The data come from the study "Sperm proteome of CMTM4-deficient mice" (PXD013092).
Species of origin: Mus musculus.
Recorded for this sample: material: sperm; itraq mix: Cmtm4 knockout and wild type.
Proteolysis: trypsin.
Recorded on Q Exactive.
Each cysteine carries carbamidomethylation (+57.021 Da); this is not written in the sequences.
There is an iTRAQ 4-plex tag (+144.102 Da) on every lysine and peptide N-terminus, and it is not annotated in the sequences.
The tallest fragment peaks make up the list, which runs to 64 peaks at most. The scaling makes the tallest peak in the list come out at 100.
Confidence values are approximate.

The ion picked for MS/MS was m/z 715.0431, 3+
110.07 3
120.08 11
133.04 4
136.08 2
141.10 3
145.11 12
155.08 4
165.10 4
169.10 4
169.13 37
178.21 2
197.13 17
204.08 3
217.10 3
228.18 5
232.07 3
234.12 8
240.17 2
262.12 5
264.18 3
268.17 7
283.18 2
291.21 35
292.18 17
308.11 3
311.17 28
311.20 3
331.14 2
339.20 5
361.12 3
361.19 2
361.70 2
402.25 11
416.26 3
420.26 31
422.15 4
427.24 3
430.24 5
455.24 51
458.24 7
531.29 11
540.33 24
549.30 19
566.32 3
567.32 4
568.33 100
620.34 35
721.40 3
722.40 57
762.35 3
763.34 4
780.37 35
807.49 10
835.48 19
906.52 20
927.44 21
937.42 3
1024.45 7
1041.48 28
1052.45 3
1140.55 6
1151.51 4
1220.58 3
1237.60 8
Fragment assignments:
291.21,y1
420.26,y2
549.30,y3
620.34,y4
780.37,y5
927.44,y6
1041.48,y7
1140.55,y8
1237.60,y9
292.18,b1
455.24,b2
568.33,b3
722.40,b5
835.48,b6
906.52,b7
402.25,y2-18
531.29,y3-18
762.35,y5-18
763.34,y5-17
1024.45,y7-17
1220.58,y9-17
264.18,a1
427.24,a2
540.33,a3
807.49,a6
141.10,int AP-28
155.08,int PG
169.10,int AP
169.13,int PV-28
197.13,int PV
204.08,int CA-28
232.07,int CA
234.12,int NF-28
262.12,int NF
268.17,int LPG
308.11,int FC
311.17,int PVN
339.20,int PGLA
361.12,int CAE
361.19,int VNF
422.15,int NFC
458.24,int PVNF
120.08,F immonium
133.04,C(cam) immonium
136.08,Y immonium
145.11,intact tag
Top hit: FYLPGLAPVNFCAEEK (0.99)
Modified residues: only the fixed ones | Elemental formula: C95[13C]6H151N21[15N]2O26S | Mass error: +0.5 ppm | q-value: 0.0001 | Source protein: Transmembrane 9 superfamily member 2 (Tm9sf2, P58021) | Location: 36-51 | Organism: Mus musculus | Neutral mass: 2142.107 Da